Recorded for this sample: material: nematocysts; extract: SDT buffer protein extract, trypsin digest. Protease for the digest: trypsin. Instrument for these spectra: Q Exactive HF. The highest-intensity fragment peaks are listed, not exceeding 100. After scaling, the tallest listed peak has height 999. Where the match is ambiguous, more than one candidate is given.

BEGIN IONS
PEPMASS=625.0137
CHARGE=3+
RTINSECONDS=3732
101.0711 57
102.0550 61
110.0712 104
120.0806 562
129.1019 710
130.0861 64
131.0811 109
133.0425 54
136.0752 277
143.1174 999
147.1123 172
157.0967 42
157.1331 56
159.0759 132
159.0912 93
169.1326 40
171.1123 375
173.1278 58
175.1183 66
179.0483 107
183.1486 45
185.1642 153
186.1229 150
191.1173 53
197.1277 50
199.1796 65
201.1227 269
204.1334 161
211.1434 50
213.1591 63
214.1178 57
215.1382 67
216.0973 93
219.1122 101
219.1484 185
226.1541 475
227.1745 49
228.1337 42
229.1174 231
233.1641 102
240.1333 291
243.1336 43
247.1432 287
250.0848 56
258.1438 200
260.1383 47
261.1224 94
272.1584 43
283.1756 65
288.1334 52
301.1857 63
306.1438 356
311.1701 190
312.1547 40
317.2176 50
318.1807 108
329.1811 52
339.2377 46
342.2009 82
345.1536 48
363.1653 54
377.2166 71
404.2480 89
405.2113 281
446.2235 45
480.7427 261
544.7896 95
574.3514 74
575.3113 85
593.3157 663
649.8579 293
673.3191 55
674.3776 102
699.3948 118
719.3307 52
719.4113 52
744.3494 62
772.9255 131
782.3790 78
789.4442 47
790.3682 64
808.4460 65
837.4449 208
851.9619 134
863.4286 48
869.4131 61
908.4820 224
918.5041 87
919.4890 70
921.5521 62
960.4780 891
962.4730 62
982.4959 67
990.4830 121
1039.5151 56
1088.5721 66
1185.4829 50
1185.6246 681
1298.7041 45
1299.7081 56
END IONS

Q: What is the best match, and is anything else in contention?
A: GISAFVIPKPC[Carbamidomethyl]EGLSLGK
Estimated probability: 0.99

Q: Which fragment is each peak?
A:
- 102.0550: imm(E)
- 120.0806: imm(F)
- 129.1019: y1-H2O
- 130.0861: y1-NH3
- 131.0811: SA-CO internal
- 133.0425: imm(C(cam))
- 143.1174: a2
- 147.1123: y1
- 159.0759: SA internal
- 171.1123: b2
- 173.1278: IS-CO internal
- 183.1486: IP-CO internal
- 185.1642: VI-CO internal
- 186.1229: y2-H2O
- 191.1173: AF-CO internal
- 201.1227: IS internal
- 204.1334: y2
- 211.1434: IP internal
- 213.1591: VI internal
- 219.1122: AF internal
- 219.1484: FV-CO internal
- 226.1541: PK internal
- 240.1333: b3-H2O
- 247.1432: FV internal
- 258.1438: b3
- 272.1584: ISA internal
- 288.1334: SAF-H2O internal
- 301.1857: a4
- 306.1438: SAF internal
- 311.1701: b4-H2O
- 317.2176: y3
- 318.1807: AFV internal
- 329.1811: b4
- 339.2377: IPK internal
- 404.2480: y4
- 405.2113: SAFV internal
- 480.7427: y9++
- 544.7896: y10++
- 574.3514: y6
- 575.3113: b6
- 593.3157: y11++
- 649.8579: y12++
- 699.3948: y13++
- 772.9255: y14++
- 808.4460: y15++
- 851.9619: y16++
- 863.4286: y8
- 960.4780: y9
- 1088.5721: y10
- 1185.6246: y11
- 1298.7041: y12
- 1299.7081: y12 iso1

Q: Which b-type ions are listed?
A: b2, b3, b4 and b6.

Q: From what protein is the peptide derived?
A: Short-chain specific acyl-CoA dehydrogenase, mitochondrial (LOC116288799, A0A6P8H554, Actinia tenebrosa), residues 217 to 234.